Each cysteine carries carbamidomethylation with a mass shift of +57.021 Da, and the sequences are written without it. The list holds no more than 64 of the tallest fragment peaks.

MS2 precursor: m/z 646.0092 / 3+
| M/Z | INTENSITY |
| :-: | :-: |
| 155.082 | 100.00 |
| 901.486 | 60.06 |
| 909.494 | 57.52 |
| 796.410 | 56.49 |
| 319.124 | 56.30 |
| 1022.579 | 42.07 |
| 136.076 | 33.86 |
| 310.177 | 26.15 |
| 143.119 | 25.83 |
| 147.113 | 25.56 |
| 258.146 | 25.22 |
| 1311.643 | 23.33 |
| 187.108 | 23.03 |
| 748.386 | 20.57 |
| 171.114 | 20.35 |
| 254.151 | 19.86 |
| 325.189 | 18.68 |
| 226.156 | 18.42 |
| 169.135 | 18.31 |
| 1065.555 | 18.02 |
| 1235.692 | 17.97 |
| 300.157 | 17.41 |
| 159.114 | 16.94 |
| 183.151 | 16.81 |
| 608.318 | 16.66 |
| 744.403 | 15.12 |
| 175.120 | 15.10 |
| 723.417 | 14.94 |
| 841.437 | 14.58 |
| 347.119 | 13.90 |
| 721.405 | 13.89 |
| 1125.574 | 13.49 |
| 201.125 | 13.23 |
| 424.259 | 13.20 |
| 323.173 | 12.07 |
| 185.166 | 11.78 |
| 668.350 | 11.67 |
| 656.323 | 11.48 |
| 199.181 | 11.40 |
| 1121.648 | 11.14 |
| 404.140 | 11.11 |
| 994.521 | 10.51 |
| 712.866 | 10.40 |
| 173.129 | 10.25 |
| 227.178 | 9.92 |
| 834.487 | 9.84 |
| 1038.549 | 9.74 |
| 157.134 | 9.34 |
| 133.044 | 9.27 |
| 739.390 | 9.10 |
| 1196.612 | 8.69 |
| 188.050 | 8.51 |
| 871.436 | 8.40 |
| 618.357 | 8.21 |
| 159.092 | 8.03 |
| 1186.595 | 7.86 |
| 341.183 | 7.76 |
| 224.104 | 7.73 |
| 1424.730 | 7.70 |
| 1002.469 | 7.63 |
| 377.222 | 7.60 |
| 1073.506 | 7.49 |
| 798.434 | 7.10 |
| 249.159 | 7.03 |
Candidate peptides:
1. CWGSPINVILGAHNIER | 90%
Mods: only the fixed ones; Calculated mass: 1934.9785 Da; Matched intensity: 31%; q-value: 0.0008; Residues the ladder does not order: C1-W2, P5-I6, H13-E16
Peak labels: {"y1": 175.12, "y5": 668.35, "y6": 739.39, "y7": 796.41, "y8": 909.49, "y9": 1022.58, "y10": 1121.65, "y11": 1235.69, "y13²⁺": 723.42, "b2": 347.12, "b3": 404.14, "a1": 133.04, "a2": 319.12, "internal PIN": 325.19, "internal PINV": 424.26, "immonium W": 159.09}
Apparently also in the isolation window: GPVSVAIDASHPSFFLYK (3+), giving y1 147.11, b2 155.08, b3 254.15, y2 310.18, b4 341.18, y7 901.49, y8 1038.55, y9 1125.57, y10 1196.61, y11 1311.64, y12 1424.73

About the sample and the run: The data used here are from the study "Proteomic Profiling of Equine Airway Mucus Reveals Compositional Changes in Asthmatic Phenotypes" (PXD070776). The sample comes from Equus caballus. Recorded for this sample: material: airway mucus from bronchoalveolar lavage fluid; extract: Alcian Blue precipitated mucus pellet, FASP tryptic digest. Enzyme used for proteolysis: trypsin. Precursors were fragmented using HCD; instrument: Q Exactive HF.